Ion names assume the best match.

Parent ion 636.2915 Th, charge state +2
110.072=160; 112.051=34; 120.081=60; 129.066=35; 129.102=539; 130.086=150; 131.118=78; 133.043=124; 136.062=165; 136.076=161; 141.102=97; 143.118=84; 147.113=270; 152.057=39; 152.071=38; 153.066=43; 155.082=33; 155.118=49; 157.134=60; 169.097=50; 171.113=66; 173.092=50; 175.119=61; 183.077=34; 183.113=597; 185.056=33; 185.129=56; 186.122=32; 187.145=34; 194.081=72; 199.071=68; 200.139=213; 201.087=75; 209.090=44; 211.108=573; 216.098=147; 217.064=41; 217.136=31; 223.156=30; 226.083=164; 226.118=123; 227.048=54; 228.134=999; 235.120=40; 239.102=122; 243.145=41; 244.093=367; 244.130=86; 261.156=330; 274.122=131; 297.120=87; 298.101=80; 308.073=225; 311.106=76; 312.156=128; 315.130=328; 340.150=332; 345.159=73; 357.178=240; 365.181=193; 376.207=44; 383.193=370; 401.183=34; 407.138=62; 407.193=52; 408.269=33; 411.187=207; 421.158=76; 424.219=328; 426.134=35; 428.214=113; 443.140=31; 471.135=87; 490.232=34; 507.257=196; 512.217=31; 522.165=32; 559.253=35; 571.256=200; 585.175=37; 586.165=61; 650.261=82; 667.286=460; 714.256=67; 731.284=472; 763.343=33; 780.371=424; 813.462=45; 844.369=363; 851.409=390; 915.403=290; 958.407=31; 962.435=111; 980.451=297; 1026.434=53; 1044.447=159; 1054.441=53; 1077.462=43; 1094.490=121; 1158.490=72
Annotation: y1+ +K (147.113); y2+ +N (261.156); y3+ +Y (424.219); y4+ +M(ox) (571.256); y5+ +C(cam) (731.284); y6+ +L (844.369); y7+ +A (915.403); y8+ +E (1044.447); y9+ +N (1158.490); b2+ +LN (228.134); b3+ +E (357.178); b4+ +A (428.214); y1-H2O+ (129.102); y1-NH3+ (130.086); y2-H2O+ (243.145); y2-NH3+ (244.130); y3-NH3+ (407.193); y4-CH4SO+ (507.257); y5-CH4SO+ (667.286); y5-NH3+ (714.256); y6-CH4SO+ (780.371); y7-CH4SO+ (851.409); y8-CH4SO+ (980.451); y8-H2O+ (1026.434); y9-CH4SO+ (1094.490); b2-NH3+ (211.108); b3-NH3+ (340.150); b4-NH3+ (411.187); a2+ (200.139); internal NEA-H2O (297.120); internal NEA (315.130); internal ALC(cam) (345.159); internal LC(cam)M(ox) (421.158); internal C(cam)M(ox)Y (471.135); imm(C(cam)) (133.043); imm(Y) (136.076)
Ranked matches: {"LNEALC(cam)M(ox)YNK": "99%"}
Monoisotopic mass: 1270.5686 Da
Precursor mass error: -0.1 ppm
Explained intensity: 62%
Backbone bonds with an ion: 9 of 9
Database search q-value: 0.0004
Residues whose order the peaks leave open: none

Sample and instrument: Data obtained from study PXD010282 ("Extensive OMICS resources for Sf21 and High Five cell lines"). The study's record names Spodoptera frugiperda and Trichoplusia ni. Sample conditions: strain: Sf21; material: cells; extract: tryptic peptides, high pH reversed-phase prefractionated; method: MaxQuant Andromeda peak list, HCD FTMS. Protease used: trypsin. Note that fragments of known charge are reported as if singly charged.